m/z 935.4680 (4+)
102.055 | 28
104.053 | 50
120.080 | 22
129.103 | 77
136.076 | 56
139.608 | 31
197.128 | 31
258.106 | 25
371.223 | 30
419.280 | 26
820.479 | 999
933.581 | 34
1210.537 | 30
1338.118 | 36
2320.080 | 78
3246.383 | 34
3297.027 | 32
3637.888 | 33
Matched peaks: [(820.48, "y(7)"), (933.58, "y(8) +I"), (371.22, "b(3) +EKI"), (1338.12, "b(23)++"), (102.06, "a(1)"), (258.11, "internal AEG"), (104.05, "imm M"), (136.08, "imm Y")]
Proposed peptide: EKIEADEELYLIDVREDEEVAEGMIPQAVHIR
Chance of being right: 60%
Precursor neutral mass: 3737.843 Da

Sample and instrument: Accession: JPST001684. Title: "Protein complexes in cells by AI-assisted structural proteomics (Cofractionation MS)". This one is from Bacillus subtilis subsp. subtilis str. 168. Experimental condition: strain: 168. The enzyme used for digestion was trypsin. Mass spectrometer: Q Exactive.